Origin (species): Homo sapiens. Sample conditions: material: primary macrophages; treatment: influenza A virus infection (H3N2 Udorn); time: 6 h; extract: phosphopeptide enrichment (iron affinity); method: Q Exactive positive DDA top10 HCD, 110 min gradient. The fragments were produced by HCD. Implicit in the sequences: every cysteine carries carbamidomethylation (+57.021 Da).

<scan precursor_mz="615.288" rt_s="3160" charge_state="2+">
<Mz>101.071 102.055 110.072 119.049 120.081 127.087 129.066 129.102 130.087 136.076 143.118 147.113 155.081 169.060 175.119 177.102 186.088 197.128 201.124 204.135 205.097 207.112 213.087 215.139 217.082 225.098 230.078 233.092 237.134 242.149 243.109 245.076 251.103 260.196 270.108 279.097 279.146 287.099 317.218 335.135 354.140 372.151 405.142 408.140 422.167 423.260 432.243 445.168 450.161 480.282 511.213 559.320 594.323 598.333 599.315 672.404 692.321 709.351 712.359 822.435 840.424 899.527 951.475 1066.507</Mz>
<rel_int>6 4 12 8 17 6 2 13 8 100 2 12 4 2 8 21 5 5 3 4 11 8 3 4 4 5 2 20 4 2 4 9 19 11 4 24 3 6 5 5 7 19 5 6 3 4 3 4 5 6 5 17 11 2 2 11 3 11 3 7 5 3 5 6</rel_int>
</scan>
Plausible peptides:
1. YDEIDNGYLK: 99%
Theoretical neutral mass: 1228.5612 Da
Share of listed intensity explained: 52%
Species: Homo sapiens
Precursor neutral mass: 1228.561 Da
Matched peaks:
102.06 → immonium E
129.10 → y1-H2O
130.09 → y1-NH3
136.08 → immonium Y
147.11 → y1
217.08 → internal DE-CO
230.08 → internal DN
245.08 → internal DE
251.10 → a2
260.20 → y2
279.10 → b2
287.10 → internal DNG
335.14 → internal NGY
408.14 → b3
423.26 → y3
450.16 → internal DNGY
480.28 → y4
594.32 → y5
692.32 → y6-NH3
709.35 → y6
822.44 → y7
951.48 → y8
1066.51 → y9